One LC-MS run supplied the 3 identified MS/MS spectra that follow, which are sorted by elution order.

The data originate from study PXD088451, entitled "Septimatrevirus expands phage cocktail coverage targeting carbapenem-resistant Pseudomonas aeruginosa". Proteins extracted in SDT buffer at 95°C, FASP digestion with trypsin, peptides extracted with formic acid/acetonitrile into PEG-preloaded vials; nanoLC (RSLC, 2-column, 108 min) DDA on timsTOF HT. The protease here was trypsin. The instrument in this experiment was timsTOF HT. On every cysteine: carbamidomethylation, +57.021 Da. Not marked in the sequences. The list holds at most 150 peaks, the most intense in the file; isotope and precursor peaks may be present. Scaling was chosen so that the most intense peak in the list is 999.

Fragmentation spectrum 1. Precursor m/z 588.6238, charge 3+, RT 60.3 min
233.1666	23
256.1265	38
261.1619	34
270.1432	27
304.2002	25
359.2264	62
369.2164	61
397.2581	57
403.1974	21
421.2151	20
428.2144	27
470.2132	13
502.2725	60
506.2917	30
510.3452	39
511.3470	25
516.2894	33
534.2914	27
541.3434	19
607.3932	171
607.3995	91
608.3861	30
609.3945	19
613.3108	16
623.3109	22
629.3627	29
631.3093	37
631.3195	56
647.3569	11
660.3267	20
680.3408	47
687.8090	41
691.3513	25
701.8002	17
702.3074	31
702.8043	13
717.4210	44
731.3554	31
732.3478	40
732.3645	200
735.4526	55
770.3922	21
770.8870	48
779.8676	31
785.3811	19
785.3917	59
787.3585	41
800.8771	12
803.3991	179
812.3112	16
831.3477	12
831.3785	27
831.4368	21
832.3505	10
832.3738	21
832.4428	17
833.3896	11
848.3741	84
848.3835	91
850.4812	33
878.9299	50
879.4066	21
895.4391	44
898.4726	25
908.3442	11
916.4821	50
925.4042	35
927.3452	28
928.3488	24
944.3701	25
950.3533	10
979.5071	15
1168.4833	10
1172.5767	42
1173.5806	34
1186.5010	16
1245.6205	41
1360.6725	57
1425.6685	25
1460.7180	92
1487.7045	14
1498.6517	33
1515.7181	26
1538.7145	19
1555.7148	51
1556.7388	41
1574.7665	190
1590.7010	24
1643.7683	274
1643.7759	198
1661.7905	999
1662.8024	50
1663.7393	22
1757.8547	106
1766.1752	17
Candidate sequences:
  DQALEQYLATEQAQR [0.90]
PTMs: none
Theoretical neutral mass: 1762.8486 Da
Explained intensity: 15%
Fragment annotation:
732.3645  y_6
803.3991  y_7
848.3741  b_7
502.2725  y_4
785.3917  y_7-H2O
631.3195  y_5
916.4821  y_8
428.2144  b_4
898.4726  y_8-H2O
613.3108  y_5-H2O
831.3477  b_7-NH3
832.3505  b_7-NH3 13C

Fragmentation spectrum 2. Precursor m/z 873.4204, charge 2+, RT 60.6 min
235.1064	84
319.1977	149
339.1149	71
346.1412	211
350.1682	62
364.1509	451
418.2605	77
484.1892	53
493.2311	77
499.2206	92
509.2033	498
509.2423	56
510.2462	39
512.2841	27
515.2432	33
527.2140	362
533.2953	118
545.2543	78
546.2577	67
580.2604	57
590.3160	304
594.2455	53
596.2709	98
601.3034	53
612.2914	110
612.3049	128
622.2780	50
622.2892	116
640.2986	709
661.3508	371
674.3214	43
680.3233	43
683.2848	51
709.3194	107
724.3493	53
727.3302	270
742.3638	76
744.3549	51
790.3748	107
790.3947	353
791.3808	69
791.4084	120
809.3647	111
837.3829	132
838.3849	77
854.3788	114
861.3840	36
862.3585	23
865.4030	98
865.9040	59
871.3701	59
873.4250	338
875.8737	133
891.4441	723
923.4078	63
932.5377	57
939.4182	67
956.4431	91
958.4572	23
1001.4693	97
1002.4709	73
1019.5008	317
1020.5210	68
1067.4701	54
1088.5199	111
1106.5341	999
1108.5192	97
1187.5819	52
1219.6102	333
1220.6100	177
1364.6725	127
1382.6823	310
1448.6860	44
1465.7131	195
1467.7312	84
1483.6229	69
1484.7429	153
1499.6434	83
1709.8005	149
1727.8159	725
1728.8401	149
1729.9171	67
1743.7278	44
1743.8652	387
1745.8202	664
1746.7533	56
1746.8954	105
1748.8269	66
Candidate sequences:
  DFTYLSQTEAGDVTAK [0.99]
PTMs: none
Theoretical neutral mass: 1744.8156 Da
Explained intensity: 63%
Fragment annotation:
1106.5341  y_11
891.4441  y_9
640.2986  b_5
1745.8202  precursor
509.2033  b_4-H2O
364.1509  b_3
661.3508  y_7
527.2140  b_4
790.3947  y_8
1219.6102  y_12
1019.5008  y_10
1382.6823  y_13
590.3160  y_6
727.3302  b_6
346.1412  b_3-H2O
1465.7131  y_14-H2O
1220.6100  y_12 13C
319.1977  y_3
837.3829  b_7-H2O
612.3049  a_5
1364.6725  y_13-H2O
533.2953  y_5
622.2892  b_5-H2O
1088.5199  y_11-H2O
709.3194  b_6-H2O
499.2206  a_4
956.4431  b_8
235.1064  a_2
545.2543  y_11-NH3(2+)
838.3849  b_7-H2O 13C
742.3638  y_14(2+)
939.4182  b_8-NH3
1067.4701  b_9-H2O
601.3034  y_12-H2O(2+)

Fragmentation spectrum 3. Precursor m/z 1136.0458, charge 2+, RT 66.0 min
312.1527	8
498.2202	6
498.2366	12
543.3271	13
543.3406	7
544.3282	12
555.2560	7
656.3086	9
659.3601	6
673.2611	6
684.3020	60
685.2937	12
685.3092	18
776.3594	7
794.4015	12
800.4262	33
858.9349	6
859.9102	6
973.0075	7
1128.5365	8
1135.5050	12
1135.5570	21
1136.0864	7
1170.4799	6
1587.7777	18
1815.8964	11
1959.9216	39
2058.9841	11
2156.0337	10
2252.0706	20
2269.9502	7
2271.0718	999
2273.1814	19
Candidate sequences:
  DPVWGEPCASATTVAADPTAVR [0.90]
PTMs: only the fixed ones
Theoretical neutral mass: 2270.0637 Da
Explained intensity: 87%
Fragment annotation:
2271.0718  precursor
684.3020  b_6
1959.9216  y_19
800.4262  y_8
685.3092  b_6 13C
1587.7777  y_16
543.3271  y_5
794.4015  y_16(2+)
498.2366  b_4
2058.9841  y_20
2156.0337  y_21
656.3086  a_6
312.1527  b_3
555.2560  b_5
1170.4799  b_11